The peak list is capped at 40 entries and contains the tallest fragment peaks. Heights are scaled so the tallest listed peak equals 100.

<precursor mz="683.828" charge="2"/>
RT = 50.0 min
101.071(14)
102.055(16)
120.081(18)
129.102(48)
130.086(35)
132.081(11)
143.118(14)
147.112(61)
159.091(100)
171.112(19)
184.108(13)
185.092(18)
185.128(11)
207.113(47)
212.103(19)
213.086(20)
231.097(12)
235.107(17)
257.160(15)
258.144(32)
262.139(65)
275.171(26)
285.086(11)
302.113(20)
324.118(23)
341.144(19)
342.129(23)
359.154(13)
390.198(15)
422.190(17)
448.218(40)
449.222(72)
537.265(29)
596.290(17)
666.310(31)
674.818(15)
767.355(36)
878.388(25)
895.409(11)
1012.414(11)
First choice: QTELQTEFDQK
Reliability: confident
Alternatives: none close
Mods: none
Intensity explained: 50%
Backbone bonds with an ion: 8 of 10
From protein: Ribosome binding protein 1b (LOC115581698, A0A671V3Q8)
Protein positions: 700-710
Neutral mass: 1365.641 Da
Stretches of unproven order: Q1-E3
Matched peaks:
101.071(14) a1
102.055(16) Imm-E
120.081(18) Imm-F
129.102(48) y1-H2O
130.086(35) y1-NH3
132.081(11) n/a
143.118(14) n/a
147.112(61) y1
159.091(100) n/a
171.112(19) n/a
184.108(13) n/a
185.092(18) n/a
185.128(11) n/a
207.113(47) n/a
212.103(19) b2-H2O
213.086(20) b2-NH3
231.097(12) int. TE
235.107(17) n/a
257.160(15) y2-H2O
258.144(32) y2-NH3
262.139(65) n/a
275.171(26) y2
285.086(11) n/a
302.113(20) n/a
324.118(23) n/a
341.144(19) b3-H2O
342.129(23) b3-NH3
359.154(13) b3
390.198(15) y3
422.190(17) n/a
448.218(40) n/a
449.222(72) n/a
537.265(29) y4
596.290(17) n/a
666.310(31) y5
674.818(15) parent-H2O 2+
767.355(36) y6
878.388(25) y7-NH3
895.409(11) y7
1012.414(11) n/a

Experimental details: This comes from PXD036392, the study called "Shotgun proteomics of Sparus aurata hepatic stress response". The biological source of the sample is Sparus aurata. Sample details: material: liver; trial: overcrowding; time: 54 days. The peptides result from digestion with trypsin. The instrument in this experiment was Q Exactive.